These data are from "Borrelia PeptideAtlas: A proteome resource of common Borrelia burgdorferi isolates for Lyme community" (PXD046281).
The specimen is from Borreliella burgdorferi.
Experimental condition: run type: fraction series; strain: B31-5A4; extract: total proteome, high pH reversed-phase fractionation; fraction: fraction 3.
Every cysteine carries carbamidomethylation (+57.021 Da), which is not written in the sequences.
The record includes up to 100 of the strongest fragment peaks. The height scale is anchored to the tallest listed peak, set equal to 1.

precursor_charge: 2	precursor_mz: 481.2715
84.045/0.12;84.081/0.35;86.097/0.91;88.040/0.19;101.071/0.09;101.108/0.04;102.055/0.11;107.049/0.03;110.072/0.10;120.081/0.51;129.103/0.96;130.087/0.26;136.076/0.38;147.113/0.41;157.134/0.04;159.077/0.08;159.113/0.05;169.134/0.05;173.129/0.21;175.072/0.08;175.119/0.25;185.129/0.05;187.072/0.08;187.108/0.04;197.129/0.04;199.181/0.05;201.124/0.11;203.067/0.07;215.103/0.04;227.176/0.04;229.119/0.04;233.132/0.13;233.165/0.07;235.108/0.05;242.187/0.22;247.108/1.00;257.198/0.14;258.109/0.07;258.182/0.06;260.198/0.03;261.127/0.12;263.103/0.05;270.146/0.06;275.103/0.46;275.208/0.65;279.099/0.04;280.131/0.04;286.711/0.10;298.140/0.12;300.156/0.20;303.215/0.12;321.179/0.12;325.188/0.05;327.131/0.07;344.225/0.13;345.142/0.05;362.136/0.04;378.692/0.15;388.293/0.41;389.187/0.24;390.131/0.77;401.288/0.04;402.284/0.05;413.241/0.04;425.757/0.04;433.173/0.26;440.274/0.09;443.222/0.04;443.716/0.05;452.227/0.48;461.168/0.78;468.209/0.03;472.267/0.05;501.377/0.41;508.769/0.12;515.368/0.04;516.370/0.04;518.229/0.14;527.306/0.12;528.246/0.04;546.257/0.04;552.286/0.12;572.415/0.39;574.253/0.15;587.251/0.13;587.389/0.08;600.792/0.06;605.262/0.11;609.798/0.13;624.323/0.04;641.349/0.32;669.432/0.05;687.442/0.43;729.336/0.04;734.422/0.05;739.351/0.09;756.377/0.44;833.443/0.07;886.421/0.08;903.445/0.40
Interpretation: (pyro)-EYDALIKK
Posterior probability: 99%
Precursor mass error: +0.4 ppm; Measured neutral mass: 960.528 Da
Peak assignments:
mz,ion
147.113,y1
275.208,y2
388.293,y3
501.377,y4
572.415,y5
286.711,y5²⁺
687.442,y6
344.225,y6²⁺
425.757,y7²⁺
275.103,b2
390.131,b3
461.168,b4
574.253,b5
129.103,y1-H2O
130.087,y1-NH3
257.198,y2-H2O
258.182,y2-NH3
669.432,y6-H2O
84.045,a1
247.108,a2
362.136,a3
433.173,a4
546.257,a5
472.267,precursor-H2O²⁺
157.134,internal AL-CO
159.077,internal DA-CO
185.129,internal AL
187.072,internal DA
199.181,internal LI-CO
227.176,internal LI
242.187,internal IK
279.099,internal YD
300.156,internal DAL
413.241,internal DALI
84.081,imm(K-NH3)
86.097,imm(L/I)
88.040,imm(D)
101.108,imm(K)
102.055,imm(E)
136.076,imm(Y)